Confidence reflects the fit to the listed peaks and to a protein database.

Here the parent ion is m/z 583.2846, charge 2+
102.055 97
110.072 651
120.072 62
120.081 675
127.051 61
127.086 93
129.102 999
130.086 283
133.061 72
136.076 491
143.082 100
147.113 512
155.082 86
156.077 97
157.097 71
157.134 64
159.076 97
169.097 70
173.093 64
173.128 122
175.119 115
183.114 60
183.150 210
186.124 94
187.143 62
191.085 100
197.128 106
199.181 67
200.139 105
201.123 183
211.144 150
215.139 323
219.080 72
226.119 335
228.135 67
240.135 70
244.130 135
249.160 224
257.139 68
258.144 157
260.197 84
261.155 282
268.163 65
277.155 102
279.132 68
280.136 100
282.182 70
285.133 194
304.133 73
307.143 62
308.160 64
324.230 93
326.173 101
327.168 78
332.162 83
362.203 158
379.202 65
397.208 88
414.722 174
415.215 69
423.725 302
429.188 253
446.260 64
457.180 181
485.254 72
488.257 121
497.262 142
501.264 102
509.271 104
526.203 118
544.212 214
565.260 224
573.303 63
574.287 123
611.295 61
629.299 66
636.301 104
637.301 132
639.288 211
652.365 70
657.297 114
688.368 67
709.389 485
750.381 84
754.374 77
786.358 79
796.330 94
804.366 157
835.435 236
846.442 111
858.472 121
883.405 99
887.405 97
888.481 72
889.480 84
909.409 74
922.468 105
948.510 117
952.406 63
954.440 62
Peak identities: 147.113 is y(1), 261.155 is y(2), 362.203 is y(3), 509.271 is y(4), 709.389 is y(6), 846.442 is y(7), 423.725 is y(7)++, 497.262 is y(8)++, 457.180 is b(4), 544.212 is b(5), 657.297 is b(6), 804.366 is b(7), 129.102 is y(1)-H2O, 130.086 is y(1)-NH3, 244.130 is y(2)-NH3, 414.722 is y(7)-H2O++, 415.215 is y(7)-NH3++, 488.257 is y(8)-H2O++, 526.203 is b(5)-H2O, 639.288 is b(6)-H2O, 786.358 is b(7)-H2O, 887.405 is b(8)-H2O, 429.188 is a(4), 629.299 is a(6), 574.287 is parent-H2O++, 110.072 is imm H, 120.081 is imm F
Candidate: GDFHSIFTNK (almost certain)
Elemental formula: C53H76N14O16
Error: -1.5 ppm
Explained intensity: 46%
Cleavages seen: 8 of 9
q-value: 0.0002

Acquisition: The digesting enzyme was trypsin. Which fragmentation method? HCD.